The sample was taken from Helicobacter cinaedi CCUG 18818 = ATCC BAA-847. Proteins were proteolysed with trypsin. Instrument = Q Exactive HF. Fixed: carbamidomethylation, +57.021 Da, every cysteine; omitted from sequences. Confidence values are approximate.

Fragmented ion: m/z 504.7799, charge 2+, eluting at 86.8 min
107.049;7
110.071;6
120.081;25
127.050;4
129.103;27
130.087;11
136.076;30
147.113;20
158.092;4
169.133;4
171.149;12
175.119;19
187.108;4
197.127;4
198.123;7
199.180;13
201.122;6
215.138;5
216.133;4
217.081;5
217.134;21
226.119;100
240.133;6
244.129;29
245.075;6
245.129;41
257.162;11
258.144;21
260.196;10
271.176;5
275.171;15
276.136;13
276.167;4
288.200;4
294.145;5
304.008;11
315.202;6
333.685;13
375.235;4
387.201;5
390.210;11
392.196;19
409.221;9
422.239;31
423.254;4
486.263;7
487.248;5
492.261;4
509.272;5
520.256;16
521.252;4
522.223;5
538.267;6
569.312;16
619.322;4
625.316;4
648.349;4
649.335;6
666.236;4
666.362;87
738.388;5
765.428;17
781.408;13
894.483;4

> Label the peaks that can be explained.
147.11: y1; 275.17: y2; 422.24: y3; 569.31: y4; 666.36: y5; 333.69: y5++; 765.43: y6; 244.13: b3; 129.10: y1-H2O; 130.09: y1-NH3; 257.16: y2-H2O; 258.14: y2-NH3; 649.34: y5-NH3; 127.05: b2-H2O; 226.12: b3-H2O; 216.13: a3; 169.13: int VP-CO; 187.11: int SV; 197.13: int VP; 217.13: int PF-CO; 245.13: int PF; 276.14: int FQ; 392.20: int PFF; 520.26: int PFFQ; 120.08: imm(F)

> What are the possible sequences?
GSVVPFFQK (0.99)

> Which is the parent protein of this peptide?
UDP-N-acetylglucosamine 4,6-dehydratase (flmA, A0AAI8QHV7), residues 173 to 181.

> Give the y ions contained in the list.
y1, y2, y3, y4, y5 and y6.

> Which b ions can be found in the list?
b3.

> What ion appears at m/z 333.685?
m/z 333.685 = y5++; the last 5 residues (PFFQK), charge 2+.